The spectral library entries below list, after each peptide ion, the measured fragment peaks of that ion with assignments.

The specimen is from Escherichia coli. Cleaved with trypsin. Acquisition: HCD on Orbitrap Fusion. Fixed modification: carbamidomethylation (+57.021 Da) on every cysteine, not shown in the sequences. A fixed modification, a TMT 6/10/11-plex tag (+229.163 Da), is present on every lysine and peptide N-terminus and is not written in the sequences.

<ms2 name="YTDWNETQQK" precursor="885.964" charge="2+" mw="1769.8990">
<data>
<Peak x="148.754" relInt="18"/>
<Peak x="148.763" relInt="23"/>
<Peak x="148.772" relInt="25"/>
<Peak x="148.777" relInt="27"/>
<Peak x="148.781" relInt="47"/>
<Peak x="148.787" relInt="67"/>
<Peak x="148.791" relInt="51"/>
<Peak x="148.796" relInt="133"/>
<Peak x="148.801" relInt="175"/>
<Peak x="148.806" relInt="94"/>
<Peak x="148.811" relInt="54"/>
<Peak x="148.816" relInt="67"/>
<Peak x="148.821" relInt="36"/>
<Peak x="148.825" relInt="31"/>
<Peak x="148.830" relInt="19"/>
<Peak x="148.834" relInt="18"/>
<Peak x="148.839" relInt="21"/>
<Peak x="148.843" relInt="16"/>
<Peak x="148.848" relInt="18"/>
<Peak x="159.091" relInt="35" annotation="W immonium"/>
<Peak x="159.139" relInt="46"/>
<Peak x="176.166" relInt="110"/>
<Peak x="181.605" relInt="32"/>
<Peak x="181.613" relInt="27"/>
<Peak x="188.166" relInt="132"/>
<Peak x="229.173" relInt="30"/>
<Peak x="230.176" relInt="1000"/>
<Peak x="244.092" relInt="19" annotation="int NE"/>
<Peak x="248.186" relInt="20"/>
<Peak x="313.249" relInt="22"/>
<Peak x="329.182" relInt="38"/>
<Peak x="330.276" relInt="18"/>
<Peak x="365.244" relInt="177" annotation="a1"/>
<Peak x="376.281" relInt="296" annotation="y1"/>
<Peak x="393.239" relInt="274" annotation="b1"/>
<Peak x="450.261" relInt="26"/>
<Peak x="457.240" relInt="31"/>
<Peak x="466.292" relInt="55" annotation="a2"/>
<Peak x="486.330" relInt="22" annotation="y2-18"/>
<Peak x="487.314" relInt="47" annotation="y2-17"/>
<Peak x="494.287" relInt="106" annotation="b2"/>
<Peak x="504.340" relInt="224" annotation="y2"/>
<Peak x="511.314" relInt="29"/>
<Peak x="512.297" relInt="27"/>
<Peak x="537.329" relInt="42"/>
<Peak x="565.286" relInt="29"/>
<Peak x="575.314" relInt="35"/>
<Peak x="591.303" relInt="36" annotation="b3-18"/>
<Peak x="609.313" relInt="803" annotation="b3"/>
<Peak x="615.372" relInt="74" annotation="y3-17"/>
<Peak x="632.398" relInt="134" annotation="y3"/>
<Peak x="704.356" relInt="22"/>
<Peak x="733.445" relInt="214" annotation="y4"/>
<Peak x="767.397" relInt="53" annotation="a4"/>
<Peak x="795.392" relInt="130" annotation="b4"/>
<Peak x="812.420" relInt="27"/>
<Peak x="818.397" relInt="25"/>
<Peak x="844.476" relInt="34" annotation="y5-18"/>
<Peak x="855.440" relInt="18"/>
<Peak x="862.488" relInt="111" annotation="y5"/>
<Peak x="863.949" relInt="50"/>
<Peak x="876.956" relInt="80" annotation="precursor-18(2+)"/>
<Peak x="877.449" relInt="122" annotation="precursor-17(2+)"/>
<Peak x="881.439" relInt="48" annotation="a5"/>
<Peak x="909.434" relInt="165" annotation="b5"/>
<Peak x="910.422" relInt="21"/>
<Peak x="959.504" relInt="33" annotation="y6-17"/>
<Peak x="976.530" relInt="141" annotation="y6"/>
<Peak x="1004.476" relInt="41"/>
<Peak x="1010.482" relInt="91" annotation="a6"/>
<Peak x="1038.477" relInt="198" annotation="b6"/>
<Peak x="1095.502" relInt="28"/>
<Peak x="1111.527" relInt="23" annotation="a7"/>
<Peak x="1121.514" relInt="48" annotation="b7-18"/>
<Peak x="1139.524" relInt="103" annotation="b7"/>
<Peak x="1144.599" relInt="17" annotation="y7-18"/>
<Peak x="1145.582" relInt="33" annotation="y7-17"/>
<Peak x="1156.551" relInt="25"/>
<Peak x="1162.609" relInt="272" annotation="y7"/>
<Peak x="1220.553" relInt="19"/>
<Peak x="1223.558" relInt="17"/>
<Peak x="1239.588" relInt="31" annotation="a8"/>
<Peak x="1249.572" relInt="31" annotation="b8-18"/>
<Peak x="1260.609" relInt="19" annotation="y8-17"/>
<Peak x="1267.583" relInt="85" annotation="b8"/>
<Peak x="1277.635" relInt="74" annotation="y8"/>
<Peak x="1284.611" relInt="26"/>
<Peak x="1361.659" relInt="24" annotation="y9-17"/>
<Peak x="1367.644" relInt="19" annotation="a9"/>
<Peak x="1378.682" relInt="109" annotation="y9"/>
<Peak x="1395.642" relInt="66" annotation="b9"/>
<Peak x="1396.628" relInt="26"/>
<Peak x="1413.649" relInt="42"/>
<Peak x="1454.648" relInt="17"/>
<Peak x="1541.744" relInt="47"/>
<Peak x="1568.757" relInt="22"/>
<Peak x="1577.745" relInt="20"/>
<Peak x="1594.771" relInt="54"/>
<Peak x="1595.757" relInt="150"/>
<Peak x="1612.782" relInt="528"/>
</data>
</ms2>
How sure: 99%

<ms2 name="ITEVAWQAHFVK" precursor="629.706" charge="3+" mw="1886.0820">
<data>
<Peak x="110.071" relInt="502" annotation="H immonium"/>
<Peak x="159.091" relInt="585" annotation="W immonium"/>
<Peak x="175.119" relInt="22"/>
<Peak x="176.166" relInt="37"/>
<Peak x="181.108" relInt="66" annotation="int AH-28"/>
<Peak x="181.253" relInt="33"/>
<Peak x="181.609" relInt="186"/>
<Peak x="183.149" relInt="46"/>
<Peak x="187.086" relInt="78"/>
<Peak x="188.166" relInt="31"/>
<Peak x="192.076" relInt="26"/>
<Peak x="204.113" relInt="60"/>
<Peak x="209.103" relInt="131" annotation="int AH"/>
<Peak x="218.150" relInt="37"/>
<Peak x="230.176" relInt="297"/>
<Peak x="231.097" relInt="22" annotation="int TE"/>
<Peak x="257.139" relInt="82" annotation="int HF-28"/>
<Peak x="258.123" relInt="46" annotation="int AW"/>
<Peak x="285.134" relInt="114" annotation="int HF"/>
<Peak x="298.118" relInt="50"/>
<Peak x="315.145" relInt="82" annotation="int WQ"/>
<Peak x="315.265" relInt="53" annotation="a1"/>
<Peak x="317.218" relInt="35"/>
<Peak x="320.135" relInt="27"/>
<Peak x="336.713" relInt="28"/>
<Peak x="337.162" relInt="27" annotation="int QAH"/>
<Peak x="343.260" relInt="128" annotation="b1"/>
<Peak x="356.171" relInt="69" annotation="int AHF"/>
<Peak x="360.198" relInt="41"/>
<Peak x="365.245" relInt="40"/>
<Peak x="366.192" relInt="36"/>
<Peak x="372.231" relInt="25"/>
<Peak x="376.282" relInt="520" annotation="y1"/>
<Peak x="380.242" relInt="343" annotation="y4(2+)"/>
<Peak x="400.770" relInt="46"/>
<Peak x="415.760" relInt="77" annotation="y5(2+)"/>
<Peak x="444.308" relInt="54" annotation="b2"/>
<Peak x="446.251" relInt="46"/>
<Peak x="464.286" relInt="28"/>
<Peak x="465.271" relInt="66"/>
<Peak x="470.784" relInt="37"/>
<Peak x="475.350" relInt="726" annotation="y2"/>
<Peak x="507.348" relInt="25"/>
<Peak x="517.288" relInt="75"/>
<Peak x="529.299" relInt="22"/>
<Peak x="529.802" relInt="23"/>
<Peak x="534.314" relInt="21"/>
<Peak x="545.356" relInt="34" annotation="a3"/>
<Peak x="564.819" relInt="52"/>
<Peak x="572.829" relInt="22" annotation="y7(2+)"/>
<Peak x="573.350" relInt="339" annotation="b3"/>
<Peak x="581.346" relInt="22"/>
<Peak x="601.345" relInt="35"/>
<Peak x="610.838" relInt="24"/>
<Peak x="611.338" relInt="27"/>
<Peak x="615.898" relInt="27"/>
<Peak x="619.351" relInt="65"/>
<Peak x="619.852" relInt="91"/>
<Peak x="621.413" relInt="23"/>
<Peak x="622.418" relInt="893" annotation="y3"/>
<Peak x="624.032" relInt="28" annotation="precursor-17(3+)"/>
<Peak x="633.348" relInt="96" annotation="b9(2+)"/>
<Peak x="633.849" relInt="123" annotation="b9(2+) iso1"/>
<Peak x="644.355" relInt="36"/>
<Peak x="644.423" relInt="47" annotation="a4"/>
<Peak x="644.858" relInt="38"/>
<Peak x="659.347" relInt="60"/>
<Peak x="659.435" relInt="26"/>
<Peak x="672.419" relInt="384" annotation="b4"/>
<Peak x="677.318" relInt="104"/>
<Peak x="693.386" relInt="35"/>
<Peak x="701.869" relInt="21"/>
<Peak x="702.371" relInt="30"/>
<Peak x="707.384" relInt="55"/>
<Peak x="715.460" relInt="33" annotation="a5"/>
<Peak x="743.455" relInt="1000" annotation="b5"/>
<Peak x="758.412" relInt="70"/>
<Peak x="759.477" relInt="303" annotation="y4"/>
<Peak x="773.428" relInt="26"/>
<Peak x="811.449" relInt="27"/>
<Peak x="814.954" relInt="20"/>
<Peak x="815.455" relInt="58"/>
<Peak x="829.973" relInt="24"/>
<Peak x="830.513" relInt="182" annotation="y5"/>
<Peak x="856.977" relInt="28"/>
<Peak x="864.987" relInt="41"/>
<Peak x="865.489" relInt="158"/>
<Peak x="887.453" relInt="38"/>
<Peak x="900.540" relInt="20"/>
<Peak x="901.541" relInt="68" annotation="a6"/>
<Peak x="928.533" relInt="57"/>
<Peak x="929.534" relInt="233" annotation="b6"/>
<Peak x="941.546" relInt="63" annotation="y6-17"/>
<Peak x="946.559" relInt="41"/>
<Peak x="958.571" relInt="52" annotation="y6"/>
<Peak x="1029.598" relInt="31" annotation="a7"/>
<Peak x="1057.592" relInt="218" annotation="b7"/>
<Peak x="1128.629" relInt="212" annotation="b8"/>
<Peak x="1145.650" relInt="30"/>
<Peak x="1216.691" relInt="29"/>
</data>
</ms2>
How sure: 99%

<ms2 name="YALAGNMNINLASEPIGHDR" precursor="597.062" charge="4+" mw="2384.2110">
<data>
<Peak x="110.071" relInt="352" annotation="H immonium"/>
<Peak x="120.081" relInt="602"/>
<Peak x="136.075" relInt="649" annotation="Y immonium"/>
<Peak x="169.133" relInt="110"/>
<Peak x="172.071" relInt="98"/>
<Peak x="173.128" relInt="101"/>
<Peak x="175.119" relInt="385" annotation="y1"/>
<Peak x="176.166" relInt="101"/>
<Peak x="181.264" relInt="107"/>
<Peak x="181.610" relInt="1000"/>
<Peak x="183.112" relInt="109"/>
<Peak x="183.149" relInt="104"/>
<Peak x="185.164" relInt="363"/>
<Peak x="188.166" relInt="102"/>
<Peak x="200.139" relInt="412"/>
<Peak x="201.123" relInt="108"/>
<Peak x="213.159" relInt="666"/>
<Peak x="223.155" relInt="121"/>
<Peak x="227.102" relInt="126"/>
<Peak x="228.134" relInt="349"/>
<Peak x="229.118" relInt="130"/>
<Peak x="230.176" relInt="845"/>
<Peak x="235.107" relInt="99"/>
<Peak x="246.090" relInt="103"/>
<Peak x="248.187" relInt="318"/>
<Peak x="248.642" relInt="86"/>
<Peak x="272.124" relInt="400"/>
<Peak x="284.160" relInt="99"/>
<Peak x="286.139" relInt="304"/>
<Peak x="295.646" relInt="93"/>
<Peak x="299.171" relInt="112" annotation="int NLA"/>
<Peak x="326.243" relInt="154"/>
<Peak x="342.130" relInt="127"/>
<Peak x="347.685" relInt="174" annotation="y6(2+)"/>
<Peak x="357.213" relInt="359"/>
<Peak x="361.724" relInt="106"/>
<Peak x="367.197" relInt="145"/>
<Peak x="371.192" relInt="103"/>
<Peak x="376.281" relInt="680"/>
<Peak x="385.208" relInt="996"/>
<Peak x="393.240" relInt="106" annotation="b1"/>
<Peak x="396.234" relInt="147"/>
<Peak x="399.223" relInt="107"/>
<Peak x="410.231" relInt="165"/>
<Peak x="438.271" relInt="139"/>
<Peak x="439.255" relInt="142"/>
<Peak x="448.233" relInt="164"/>
<Peak x="453.271" relInt="100"/>
<Peak x="456.281" relInt="139"/>
<Peak x="464.276" relInt="549" annotation="b2"/>
<Peak x="470.260" relInt="86"/>
<Peak x="470.297" relInt="199"/>
<Peak x="473.335" relInt="102"/>
<Peak x="484.225" relInt="310" annotation="y4"/>
<Peak x="484.276" relInt="421"/>
<Peak x="487.313" relInt="108"/>
<Peak x="496.277" relInt="112"/>
<Peak x="498.291" relInt="193"/>
<Peak x="505.324" relInt="700"/>
<Peak x="528.340" relInt="168"/>
<Peak x="539.612" relInt="92"/>
<Peak x="551.355" relInt="117"/>
<Peak x="562.352" relInt="129"/>
<Peak x="568.303" relInt="139"/>
<Peak x="572.624" relInt="105"/>
<Peak x="573.783" relInt="193"/>
<Peak x="575.976" relInt="281"/>
<Peak x="577.360" relInt="640" annotation="b3"/>
<Peak x="579.303" relInt="126" annotation="y5-18"/>
<Peak x="582.628" relInt="124"/>
<Peak x="588.303" relInt="144"/>
<Peak x="591.294" relInt="155"/>
<Peak x="604.392" relInt="185"/>
<Peak x="632.308" relInt="94"/>
<Peak x="641.423" relInt="100"/>
<Peak x="643.369" relInt="91"/>
<Peak x="644.315" relInt="188"/>
<Peak x="648.397" relInt="470" annotation="b4"/>
<Peak x="671.823" relInt="105"/>
<Peak x="692.388" relInt="145"/>
<Peak x="694.362" relInt="819" annotation="y6"/>
<Peak x="705.419" relInt="472" annotation="b5"/>
<Peak x="707.084" relInt="167"/>
<Peak x="724.013" relInt="89"/>
<Peak x="743.025" relInt="235"/>
<Peak x="745.393" relInt="136"/>
<Peak x="763.422" relInt="198"/>
<Peak x="770.468" relInt="129"/>
<Peak x="784.394" relInt="134"/>
<Peak x="791.467" relInt="130" annotation="a6"/>
<Peak x="816.371" relInt="237"/>
<Peak x="819.461" relInt="648" annotation="b6"/>
<Peak x="823.408" relInt="108" annotation="y7"/>
<Peak x="850.455" relInt="240"/>
<Peak x="910.436" relInt="483" annotation="y8"/>
<Peak x="950.500" relInt="101" annotation="b7"/>
<Peak x="981.472" relInt="450" annotation="y9"/>
<Peak x="1047.520" relInt="92" annotation="b8-17"/>
<Peak x="1064.545" relInt="96" annotation="b8"/>
<Peak x="1094.550" relInt="108" annotation="y10"/>
</data>
</ms2>
How sure: 99%

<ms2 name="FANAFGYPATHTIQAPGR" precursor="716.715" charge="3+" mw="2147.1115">
<data>
<Peak x="110.071" relInt="255" annotation="H immonium"/>
<Peak x="120.081" relInt="290" annotation="F immonium"/>
<Peak x="136.075" relInt="573" annotation="Y immonium"/>
<Peak x="141.102" relInt="58" annotation="int PA-28"/>
<Peak x="169.097" relInt="133" annotation="int PA"/>
<Peak x="175.119" relInt="120" annotation="y1"/>
<Peak x="176.166" relInt="64"/>
<Peak x="181.611" relInt="146"/>
<Peak x="188.166" relInt="49"/>
<Peak x="193.108" relInt="39"/>
<Peak x="211.119" relInt="51" annotation="int TH-28"/>
<Peak x="215.139" relInt="50" annotation="int TI"/>
<Peak x="221.103" relInt="43" annotation="int TH-18"/>
<Peak x="230.176" relInt="431"/>
<Peak x="239.114" relInt="166" annotation="int TH"/>
<Peak x="252.134" relInt="56" annotation="int PAT-18"/>
<Peak x="270.145" relInt="93" annotation="int PAT"/>
<Peak x="312.166" relInt="182" annotation="y3-17"/>
<Peak x="317.184" relInt="53"/>
<Peak x="329.193" relInt="185" annotation="y3"/>
<Peak x="331.224" relInt="53"/>
<Peak x="349.250" relInt="54"/>
<Peak x="359.219" relInt="126"/>
<Peak x="376.282" relInt="255"/>
<Peak x="377.245" relInt="135"/>
<Peak x="400.230" relInt="169" annotation="y4"/>
<Peak x="431.238" relInt="173" annotation="y8-18(2+)"/>
<Peak x="432.235" relInt="48"/>
<Peak x="433.303" relInt="72"/>
<Peak x="440.243" relInt="127" annotation="y8(2+)"/>
<Peak x="448.282" relInt="126"/>
<Peak x="472.303" relInt="55"/>
<Peak x="474.246" relInt="203"/>
<Peak x="477.742" relInt="71"/>
<Peak x="481.762" relInt="77" annotation="y9-18(2+)"/>
<Peak x="489.365" relInt="46"/>
<Peak x="490.241" relInt="42"/>
<Peak x="490.767" relInt="49" annotation="y9(2+)"/>
<Peak x="503.309" relInt="47"/>
<Peak x="511.262" relInt="45" annotation="y5-17"/>
<Peak x="528.288" relInt="209" annotation="y5"/>
<Peak x="560.403" relInt="60"/>
<Peak x="562.324" relInt="285"/>
<Peak x="565.807" relInt="101" annotation="y11-18(2+)"/>
<Peak x="573.314" relInt="86"/>
<Peak x="574.811" relInt="118" annotation="y11(2+)"/>
<Peak x="575.313" relInt="124" annotation="y11(2+) iso1"/>
<Peak x="577.292" relInt="41"/>
<Peak x="605.367" relInt="121"/>
<Peak x="614.350" relInt="39"/>
<Peak x="633.361" relInt="622" annotation="b4"/>
<Peak x="641.372" relInt="305" annotation="y6"/>
<Peak x="684.899" relInt="1000"/>
<Peak x="694.874" relInt="63"/>
<Peak x="695.692" relInt="698"/>
<Peak x="702.379" relInt="79"/>
<Peak x="704.360" relInt="40"/>
<Peak x="707.928" relInt="72"/>
<Peak x="711.043" relInt="44"/>
<Peak x="713.418" relInt="65"/>
<Peak x="724.409" relInt="44" annotation="y7-18"/>
<Peak x="735.398" relInt="43"/>
<Peak x="742.420" relInt="532" annotation="y7"/>
<Peak x="745.378" relInt="45" annotation="b12-18(2+)"/>
<Peak x="745.878" relInt="66" annotation="b12-18(2+) iso1"/>
<Peak x="746.466" relInt="85"/>
<Peak x="747.469" relInt="95"/>
<Peak x="752.434" relInt="73"/>
<Peak x="762.365" relInt="63"/>
<Peak x="780.429" relInt="285" annotation="b5"/>
<Peak x="812.485" relInt="44"/>
<Peak x="820.429" relInt="61"/>
<Peak x="837.451" relInt="923" annotation="b6"/>
<Peak x="860.553" relInt="72"/>
<Peak x="872.460" relInt="60"/>
<Peak x="873.465" relInt="81"/>
<Peak x="879.478" relInt="256" annotation="y8"/>
<Peak x="897.492" relInt="59"/>
<Peak x="944.502" relInt="70"/>
<Peak x="959.621" relInt="82"/>
<Peak x="963.968" relInt="192"/>
<Peak x="972.519" relInt="270" annotation="a7"/>
<Peak x="980.526" relInt="153" annotation="y9"/>
<Peak x="1000.514" relInt="436" annotation="b7"/>
<Peak x="1051.562" relInt="131" annotation="y10"/>
<Peak x="1057.585" relInt="66"/>
<Peak x="1130.605" relInt="59" annotation="y11-18"/>
<Peak x="1131.599" relInt="85" annotation="y11-17"/>
<Peak x="1148.614" relInt="358" annotation="y11"/>
<Peak x="1149.617" relInt="387" annotation="y11 iso1"/>
<Peak x="1168.603" relInt="53" annotation="b9"/>
<Peak x="1169.608" relInt="67" annotation="b9 iso1"/>
<Peak x="1191.563" relInt="47"/>
<Peak x="1203.691" relInt="57"/>
<Peak x="1210.656" relInt="121"/>
<Peak x="1269.651" relInt="44" annotation="b10"/>
<Peak x="1270.654" relInt="72"/>
<Peak x="1273.727" relInt="42"/>
<Peak x="1274.729" relInt="551"/>
<Peak x="1369.704" relInt="46"/>
</data>
</ms2>
How sure: 99%